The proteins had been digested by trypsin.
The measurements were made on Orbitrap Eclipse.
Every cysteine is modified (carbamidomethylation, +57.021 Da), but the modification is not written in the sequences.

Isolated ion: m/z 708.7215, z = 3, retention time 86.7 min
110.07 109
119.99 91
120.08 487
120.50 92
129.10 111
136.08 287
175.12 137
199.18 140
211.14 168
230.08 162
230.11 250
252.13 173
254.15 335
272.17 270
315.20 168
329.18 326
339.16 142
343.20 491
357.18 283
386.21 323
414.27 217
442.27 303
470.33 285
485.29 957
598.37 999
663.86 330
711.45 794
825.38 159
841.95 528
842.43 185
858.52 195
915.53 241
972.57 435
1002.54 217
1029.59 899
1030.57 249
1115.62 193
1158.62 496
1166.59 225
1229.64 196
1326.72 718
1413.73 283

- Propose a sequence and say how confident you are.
  LSAAVPTASPAEGGGFLLVNPR
Estimated confidence: 0.99

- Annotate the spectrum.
  imm F	120.08
y1	175.12
int SAA	230.11
b3-H2O	254.15
b3	272.17
a4	315.20
int SAAV	329.18
b4	343.20
int PTAS	357.18
y3	386.21
a5	414.27
b5	442.27
y4	485.29
y5	598.37
y13^2	663.86
y6	711.45
y17^2	841.95
y7	858.52
y8	915.53
y9	972.57
y10	1029.59
y11	1158.62
y12	1229.64
y13	1326.72
y14	1413.73

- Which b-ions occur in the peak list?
  b3, b4 and b5.

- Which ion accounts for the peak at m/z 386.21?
  The signal at m/z 386.21 is annotated y3: the last 3 residues (NPR), charge 1+.

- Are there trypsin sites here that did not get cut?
  Count: 0.